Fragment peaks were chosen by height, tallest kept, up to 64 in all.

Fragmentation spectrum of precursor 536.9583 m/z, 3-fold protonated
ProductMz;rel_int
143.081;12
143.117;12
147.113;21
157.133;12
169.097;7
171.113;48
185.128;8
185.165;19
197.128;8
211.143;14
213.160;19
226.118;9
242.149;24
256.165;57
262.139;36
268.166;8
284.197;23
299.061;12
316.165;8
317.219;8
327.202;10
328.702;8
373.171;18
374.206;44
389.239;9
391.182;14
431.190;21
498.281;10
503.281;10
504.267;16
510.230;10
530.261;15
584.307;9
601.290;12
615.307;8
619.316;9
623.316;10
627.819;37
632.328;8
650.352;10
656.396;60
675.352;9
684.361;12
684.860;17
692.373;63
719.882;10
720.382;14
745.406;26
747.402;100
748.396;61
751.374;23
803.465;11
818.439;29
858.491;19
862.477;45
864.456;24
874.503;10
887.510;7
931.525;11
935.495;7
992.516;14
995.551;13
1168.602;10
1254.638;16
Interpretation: LGALSGDHLLQIEDK
Est. probability: 99%
Competing matches: nothing close
PTMs: none
Chemical formula: C70H117N19O24
Precursor error: +0.7 ppm
Bond coverage: 13 of 14
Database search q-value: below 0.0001
Protein: Imidazolonepropionase (hutI, Q6MJP9)
Species: Bdellovibrio bacteriovorus
Residues whose order the peaks leave open: G6-D7
Annotation:
y1 147.113
y2 262.139
y3 391.182
y4 504.267
y5 632.328
y6 745.406
y7 858.491
y8 995.551
y8^2 498.281
y10^2 584.307
y11 1254.638
y11^2 627.819
y12^2 684.361
y13^2 719.882
y14^2 748.396
b2 171.113
b3 242.149
b8 751.374
b9 864.456
y3-18 373.171
y5-17 615.307
y12-18^2 675.352
a2 143.117
y12^2 13C 684.860
y13^2 13C 720.382
Probable co-eluting peptide: AALAPFADVAK/2 at m/z 537.30, with b2 143.081, b3 256.165, y3 317.219, b4 327.202, y5 503.281, y6 650.352, y7 747.402, y8 818.439, y9 931.525

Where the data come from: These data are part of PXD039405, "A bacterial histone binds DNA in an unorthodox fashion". Experimental condition: organism: Bdellovibrio bacteriovorus; material: cells; extract: whole cell extract; method: Q Exactive, HCD, 120 min gradient. The peptides result from digestion with trypsin. Fragmentation method: HCD.